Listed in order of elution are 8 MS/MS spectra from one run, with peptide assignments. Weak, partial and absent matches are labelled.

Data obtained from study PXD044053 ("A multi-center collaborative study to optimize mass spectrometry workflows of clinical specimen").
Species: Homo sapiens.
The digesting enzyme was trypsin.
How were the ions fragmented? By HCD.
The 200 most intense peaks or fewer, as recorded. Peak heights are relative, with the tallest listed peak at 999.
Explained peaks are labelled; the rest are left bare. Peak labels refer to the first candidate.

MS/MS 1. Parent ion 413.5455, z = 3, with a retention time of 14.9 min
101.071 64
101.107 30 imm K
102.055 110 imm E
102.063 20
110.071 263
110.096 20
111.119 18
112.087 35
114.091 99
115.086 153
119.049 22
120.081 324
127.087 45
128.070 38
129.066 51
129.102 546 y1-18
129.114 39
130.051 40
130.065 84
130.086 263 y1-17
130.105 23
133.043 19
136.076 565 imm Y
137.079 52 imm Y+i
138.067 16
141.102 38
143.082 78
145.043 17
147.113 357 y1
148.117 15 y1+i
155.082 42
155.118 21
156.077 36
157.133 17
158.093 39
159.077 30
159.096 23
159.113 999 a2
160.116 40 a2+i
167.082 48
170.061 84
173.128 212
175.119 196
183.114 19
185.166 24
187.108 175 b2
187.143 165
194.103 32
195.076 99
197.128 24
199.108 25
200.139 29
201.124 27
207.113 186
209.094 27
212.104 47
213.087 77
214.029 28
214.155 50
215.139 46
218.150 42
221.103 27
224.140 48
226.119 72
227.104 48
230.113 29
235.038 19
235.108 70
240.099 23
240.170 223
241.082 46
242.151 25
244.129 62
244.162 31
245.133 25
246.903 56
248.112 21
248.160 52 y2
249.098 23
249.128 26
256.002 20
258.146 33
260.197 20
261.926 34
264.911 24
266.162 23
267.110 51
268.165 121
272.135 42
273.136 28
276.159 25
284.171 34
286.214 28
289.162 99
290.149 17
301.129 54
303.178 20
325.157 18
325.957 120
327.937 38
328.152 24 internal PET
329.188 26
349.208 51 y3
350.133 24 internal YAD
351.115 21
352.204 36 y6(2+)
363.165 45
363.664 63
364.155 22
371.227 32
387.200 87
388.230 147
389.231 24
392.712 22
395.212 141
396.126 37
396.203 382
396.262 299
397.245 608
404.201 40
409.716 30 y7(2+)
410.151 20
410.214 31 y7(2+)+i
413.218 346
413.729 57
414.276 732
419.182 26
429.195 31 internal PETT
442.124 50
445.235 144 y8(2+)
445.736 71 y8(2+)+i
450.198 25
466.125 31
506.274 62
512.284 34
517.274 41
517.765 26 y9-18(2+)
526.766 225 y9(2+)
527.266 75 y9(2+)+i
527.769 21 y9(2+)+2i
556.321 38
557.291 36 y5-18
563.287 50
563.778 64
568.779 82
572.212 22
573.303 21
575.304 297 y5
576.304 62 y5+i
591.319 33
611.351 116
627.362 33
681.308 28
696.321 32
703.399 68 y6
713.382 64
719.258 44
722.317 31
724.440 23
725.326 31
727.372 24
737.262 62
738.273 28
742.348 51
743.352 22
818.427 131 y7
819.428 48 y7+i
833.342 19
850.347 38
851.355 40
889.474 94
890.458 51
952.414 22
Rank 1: SVYADKPETTK
Chance of being right: 0.99
Modified residues: none; Share of listed intensity explained: 33%; Backbone bonds with an ion: 8 of 10; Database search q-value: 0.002; Source protein: Alpha-1-acid glycoprotein 1 (ORM1, P02763)

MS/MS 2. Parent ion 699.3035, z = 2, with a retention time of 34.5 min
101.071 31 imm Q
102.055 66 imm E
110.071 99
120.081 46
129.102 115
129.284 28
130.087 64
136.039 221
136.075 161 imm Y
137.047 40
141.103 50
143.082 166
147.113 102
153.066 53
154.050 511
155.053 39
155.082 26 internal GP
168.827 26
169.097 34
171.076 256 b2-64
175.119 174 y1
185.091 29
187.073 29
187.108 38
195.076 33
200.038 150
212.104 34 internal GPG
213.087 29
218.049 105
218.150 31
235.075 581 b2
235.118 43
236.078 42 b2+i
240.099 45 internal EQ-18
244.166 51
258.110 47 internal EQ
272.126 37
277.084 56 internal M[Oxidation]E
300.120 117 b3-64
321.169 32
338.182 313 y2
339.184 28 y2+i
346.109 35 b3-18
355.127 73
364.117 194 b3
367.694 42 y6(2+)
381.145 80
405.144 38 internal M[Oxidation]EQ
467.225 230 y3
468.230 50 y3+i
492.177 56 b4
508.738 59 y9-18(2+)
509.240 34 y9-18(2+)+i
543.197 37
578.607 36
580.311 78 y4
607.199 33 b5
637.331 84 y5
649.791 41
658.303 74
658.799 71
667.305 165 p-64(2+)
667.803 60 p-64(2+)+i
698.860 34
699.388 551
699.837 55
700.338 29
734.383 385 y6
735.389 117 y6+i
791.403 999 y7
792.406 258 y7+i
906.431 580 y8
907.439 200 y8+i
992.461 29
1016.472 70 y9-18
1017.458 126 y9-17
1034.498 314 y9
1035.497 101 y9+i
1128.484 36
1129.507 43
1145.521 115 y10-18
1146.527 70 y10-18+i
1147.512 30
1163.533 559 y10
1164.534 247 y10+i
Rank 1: SM[Oxidation]EQN[Deamidated]GPGLEYR
Chance of being right: 0.99
Modified residues: oxidation on M2 and deamidation on N5; Share of listed intensity explained: 68%; Backbone bonds with an ion: 10 of 11; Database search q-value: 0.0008; Source protein: Neural cell adhesion molecule L1-like protein (CHL1, O00533)

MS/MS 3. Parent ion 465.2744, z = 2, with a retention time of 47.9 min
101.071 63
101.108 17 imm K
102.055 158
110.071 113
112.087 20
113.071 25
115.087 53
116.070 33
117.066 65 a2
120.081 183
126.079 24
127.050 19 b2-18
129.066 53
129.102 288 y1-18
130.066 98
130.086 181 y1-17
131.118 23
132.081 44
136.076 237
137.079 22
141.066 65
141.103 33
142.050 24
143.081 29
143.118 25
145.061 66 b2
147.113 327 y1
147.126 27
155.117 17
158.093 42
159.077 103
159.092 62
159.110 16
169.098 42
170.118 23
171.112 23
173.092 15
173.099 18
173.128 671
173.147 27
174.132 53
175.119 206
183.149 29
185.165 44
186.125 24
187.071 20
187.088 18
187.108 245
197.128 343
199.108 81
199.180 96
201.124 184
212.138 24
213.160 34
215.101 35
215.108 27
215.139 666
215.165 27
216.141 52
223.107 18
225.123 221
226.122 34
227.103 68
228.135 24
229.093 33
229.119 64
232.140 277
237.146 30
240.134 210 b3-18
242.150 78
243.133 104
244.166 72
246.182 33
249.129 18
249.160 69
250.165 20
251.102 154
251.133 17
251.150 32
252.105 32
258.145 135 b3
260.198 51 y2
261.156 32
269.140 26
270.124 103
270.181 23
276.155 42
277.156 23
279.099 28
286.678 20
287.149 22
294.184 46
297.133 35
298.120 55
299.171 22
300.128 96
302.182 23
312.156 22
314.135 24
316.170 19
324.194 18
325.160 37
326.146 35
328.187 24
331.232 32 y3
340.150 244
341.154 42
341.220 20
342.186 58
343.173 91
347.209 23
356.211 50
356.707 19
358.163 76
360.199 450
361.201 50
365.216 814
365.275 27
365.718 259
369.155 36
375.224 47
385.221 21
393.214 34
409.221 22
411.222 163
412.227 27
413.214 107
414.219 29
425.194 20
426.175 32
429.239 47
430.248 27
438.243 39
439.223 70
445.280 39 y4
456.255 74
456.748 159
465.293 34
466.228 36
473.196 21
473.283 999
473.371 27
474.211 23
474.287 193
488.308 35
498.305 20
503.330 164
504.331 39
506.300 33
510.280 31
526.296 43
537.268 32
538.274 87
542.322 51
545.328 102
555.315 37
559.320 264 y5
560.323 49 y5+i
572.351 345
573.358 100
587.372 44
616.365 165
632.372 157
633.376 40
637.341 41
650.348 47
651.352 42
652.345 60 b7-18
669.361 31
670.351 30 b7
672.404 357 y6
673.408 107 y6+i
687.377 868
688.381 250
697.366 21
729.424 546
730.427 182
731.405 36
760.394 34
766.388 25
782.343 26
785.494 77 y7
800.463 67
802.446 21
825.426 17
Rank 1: GSLLNNAIK
Chance of being right: 0.90
Modified residues: none; Share of listed intensity explained: 14%; Backbone bonds with an ion: 7 of 8; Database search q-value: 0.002

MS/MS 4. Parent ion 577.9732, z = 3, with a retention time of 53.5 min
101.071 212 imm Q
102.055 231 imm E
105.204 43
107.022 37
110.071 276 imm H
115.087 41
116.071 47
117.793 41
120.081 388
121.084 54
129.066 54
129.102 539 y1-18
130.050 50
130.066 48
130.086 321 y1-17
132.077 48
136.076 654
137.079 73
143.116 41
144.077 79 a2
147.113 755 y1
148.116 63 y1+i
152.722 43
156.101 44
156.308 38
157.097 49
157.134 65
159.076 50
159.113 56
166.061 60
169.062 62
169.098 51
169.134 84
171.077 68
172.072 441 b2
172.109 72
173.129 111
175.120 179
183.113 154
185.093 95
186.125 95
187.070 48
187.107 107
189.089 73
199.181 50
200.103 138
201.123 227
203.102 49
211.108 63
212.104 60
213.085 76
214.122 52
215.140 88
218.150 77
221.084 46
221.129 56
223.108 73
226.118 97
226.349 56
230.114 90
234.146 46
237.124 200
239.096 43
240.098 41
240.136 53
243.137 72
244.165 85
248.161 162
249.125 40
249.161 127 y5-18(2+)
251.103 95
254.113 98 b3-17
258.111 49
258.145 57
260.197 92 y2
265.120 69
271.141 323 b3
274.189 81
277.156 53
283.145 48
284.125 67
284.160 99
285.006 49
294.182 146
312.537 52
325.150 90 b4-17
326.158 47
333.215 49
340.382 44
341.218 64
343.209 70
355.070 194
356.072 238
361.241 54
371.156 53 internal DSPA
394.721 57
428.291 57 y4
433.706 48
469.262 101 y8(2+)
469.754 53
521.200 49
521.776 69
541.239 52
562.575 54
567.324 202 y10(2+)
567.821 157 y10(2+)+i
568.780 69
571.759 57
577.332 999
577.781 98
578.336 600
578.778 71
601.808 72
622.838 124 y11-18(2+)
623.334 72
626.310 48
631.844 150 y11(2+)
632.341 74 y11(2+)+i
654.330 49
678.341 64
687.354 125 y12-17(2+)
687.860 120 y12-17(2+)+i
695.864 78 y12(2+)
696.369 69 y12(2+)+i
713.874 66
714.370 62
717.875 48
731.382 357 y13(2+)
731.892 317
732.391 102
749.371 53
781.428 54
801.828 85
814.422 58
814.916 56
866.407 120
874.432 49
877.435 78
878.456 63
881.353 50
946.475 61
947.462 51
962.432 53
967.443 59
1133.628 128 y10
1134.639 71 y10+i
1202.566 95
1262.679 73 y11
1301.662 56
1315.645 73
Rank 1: NGVAQEPVH[Carbamidomethyl]LDSPAIK
Chance of being right: 0.65
Not ruled out: NGVAQEPVHLD[Carbamidomethyl]SPAIK [0.10]

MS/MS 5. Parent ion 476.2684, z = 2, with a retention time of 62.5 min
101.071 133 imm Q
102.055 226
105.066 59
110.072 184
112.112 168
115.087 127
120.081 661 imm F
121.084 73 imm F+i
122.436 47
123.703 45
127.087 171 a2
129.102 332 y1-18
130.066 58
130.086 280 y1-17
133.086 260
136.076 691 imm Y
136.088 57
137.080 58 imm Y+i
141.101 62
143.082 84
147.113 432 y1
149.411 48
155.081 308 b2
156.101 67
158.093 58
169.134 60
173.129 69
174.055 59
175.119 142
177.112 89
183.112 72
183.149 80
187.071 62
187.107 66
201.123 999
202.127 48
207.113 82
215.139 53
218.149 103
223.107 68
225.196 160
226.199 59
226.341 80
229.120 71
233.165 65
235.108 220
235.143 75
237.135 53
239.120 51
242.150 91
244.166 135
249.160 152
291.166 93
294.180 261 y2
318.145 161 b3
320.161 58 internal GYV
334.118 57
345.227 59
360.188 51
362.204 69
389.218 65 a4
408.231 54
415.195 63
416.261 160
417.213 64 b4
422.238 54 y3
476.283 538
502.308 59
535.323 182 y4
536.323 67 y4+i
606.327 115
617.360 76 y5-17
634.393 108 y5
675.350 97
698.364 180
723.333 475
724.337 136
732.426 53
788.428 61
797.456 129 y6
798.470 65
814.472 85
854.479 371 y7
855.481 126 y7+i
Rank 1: PGYVLQFK
Chance of being right: 0.99
Modified residues: none; Share of listed intensity explained: 40%; Backbone bonds with an ion: 7 of 7; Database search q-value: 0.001; Source protein: Reelin (RELN, P78509)

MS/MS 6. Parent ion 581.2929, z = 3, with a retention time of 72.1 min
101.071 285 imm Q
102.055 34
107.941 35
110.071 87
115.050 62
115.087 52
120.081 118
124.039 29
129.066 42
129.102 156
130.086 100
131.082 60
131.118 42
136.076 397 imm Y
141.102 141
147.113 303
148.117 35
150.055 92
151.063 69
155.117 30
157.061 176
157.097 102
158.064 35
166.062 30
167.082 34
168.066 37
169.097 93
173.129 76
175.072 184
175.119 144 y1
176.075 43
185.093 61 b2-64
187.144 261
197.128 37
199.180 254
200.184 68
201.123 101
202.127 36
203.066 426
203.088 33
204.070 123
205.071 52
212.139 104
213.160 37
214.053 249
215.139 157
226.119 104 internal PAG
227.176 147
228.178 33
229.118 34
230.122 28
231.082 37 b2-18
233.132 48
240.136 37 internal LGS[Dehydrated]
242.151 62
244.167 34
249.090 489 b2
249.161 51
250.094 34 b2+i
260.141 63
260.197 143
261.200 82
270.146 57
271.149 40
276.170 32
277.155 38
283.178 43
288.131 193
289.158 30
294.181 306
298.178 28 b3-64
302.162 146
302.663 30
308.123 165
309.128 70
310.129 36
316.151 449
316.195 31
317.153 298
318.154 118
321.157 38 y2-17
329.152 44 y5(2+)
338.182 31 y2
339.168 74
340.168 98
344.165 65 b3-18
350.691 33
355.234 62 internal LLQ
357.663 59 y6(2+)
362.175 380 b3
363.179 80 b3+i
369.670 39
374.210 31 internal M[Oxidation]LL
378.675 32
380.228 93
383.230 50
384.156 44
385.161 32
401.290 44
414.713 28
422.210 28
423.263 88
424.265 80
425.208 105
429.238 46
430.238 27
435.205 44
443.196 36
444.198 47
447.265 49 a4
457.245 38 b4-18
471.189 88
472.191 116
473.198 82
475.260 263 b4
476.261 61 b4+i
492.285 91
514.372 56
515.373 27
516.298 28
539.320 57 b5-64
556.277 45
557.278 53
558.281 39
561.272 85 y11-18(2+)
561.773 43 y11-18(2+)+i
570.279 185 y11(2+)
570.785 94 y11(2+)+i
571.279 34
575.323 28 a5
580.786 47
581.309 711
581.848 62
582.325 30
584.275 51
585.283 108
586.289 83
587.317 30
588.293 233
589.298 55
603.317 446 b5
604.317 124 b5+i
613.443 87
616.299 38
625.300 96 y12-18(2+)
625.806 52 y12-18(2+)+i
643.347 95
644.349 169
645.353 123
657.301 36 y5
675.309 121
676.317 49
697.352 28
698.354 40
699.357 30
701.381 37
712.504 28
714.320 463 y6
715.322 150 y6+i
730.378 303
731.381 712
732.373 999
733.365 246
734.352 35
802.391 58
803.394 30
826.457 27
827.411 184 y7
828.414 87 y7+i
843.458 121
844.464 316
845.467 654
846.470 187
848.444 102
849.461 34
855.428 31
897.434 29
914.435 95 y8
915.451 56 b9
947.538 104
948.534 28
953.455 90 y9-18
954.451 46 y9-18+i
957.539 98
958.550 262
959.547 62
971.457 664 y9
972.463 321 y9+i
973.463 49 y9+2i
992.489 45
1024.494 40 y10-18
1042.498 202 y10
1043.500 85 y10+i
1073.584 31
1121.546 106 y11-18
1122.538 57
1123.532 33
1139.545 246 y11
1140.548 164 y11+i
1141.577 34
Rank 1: TM[Oxidation]LLQPAGSLGS[Dehydrated]YSYR
Chance of being right: 0.50
Not ruled out: TM[Oxidation]LLQPAGSLGSYS[Dehydrated]YR [0.10]

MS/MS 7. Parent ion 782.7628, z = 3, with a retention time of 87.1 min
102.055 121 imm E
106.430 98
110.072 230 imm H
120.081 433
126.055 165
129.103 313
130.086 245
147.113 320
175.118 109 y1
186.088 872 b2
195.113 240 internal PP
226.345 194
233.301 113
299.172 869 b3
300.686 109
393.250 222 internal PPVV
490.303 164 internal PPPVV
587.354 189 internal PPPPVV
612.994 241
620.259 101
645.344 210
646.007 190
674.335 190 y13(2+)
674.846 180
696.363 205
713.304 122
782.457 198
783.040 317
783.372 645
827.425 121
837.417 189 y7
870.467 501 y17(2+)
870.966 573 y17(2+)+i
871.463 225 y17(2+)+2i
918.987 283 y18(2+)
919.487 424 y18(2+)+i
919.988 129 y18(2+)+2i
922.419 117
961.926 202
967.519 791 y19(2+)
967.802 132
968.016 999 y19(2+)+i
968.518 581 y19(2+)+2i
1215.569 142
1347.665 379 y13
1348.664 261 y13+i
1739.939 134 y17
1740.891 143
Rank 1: GQLLPPPPVVPAAAEAPDHAELR isolated at M+1
Chance of being right: 0.90
Modified residues: none; Share of listed intensity explained: 62%; Backbone bonds with an ion: 8 of 22; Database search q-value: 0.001; Source protein: MAM domain-containing glycosylphosphatidylinositol anchor protein 1 (MDGA1, Q8NFP4)

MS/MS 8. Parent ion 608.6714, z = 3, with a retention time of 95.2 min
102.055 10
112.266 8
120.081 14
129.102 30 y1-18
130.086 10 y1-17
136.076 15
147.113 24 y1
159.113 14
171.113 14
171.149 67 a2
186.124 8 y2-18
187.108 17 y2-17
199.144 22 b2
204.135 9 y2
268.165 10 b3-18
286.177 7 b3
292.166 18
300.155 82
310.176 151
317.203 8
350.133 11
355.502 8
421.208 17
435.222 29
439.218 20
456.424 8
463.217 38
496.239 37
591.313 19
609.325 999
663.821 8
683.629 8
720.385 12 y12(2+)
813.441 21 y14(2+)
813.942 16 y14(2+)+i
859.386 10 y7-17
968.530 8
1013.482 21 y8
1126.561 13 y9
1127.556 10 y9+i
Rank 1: VVSVLTVLHQDW[Oxidation]LNGK
Chance of being right: 0.35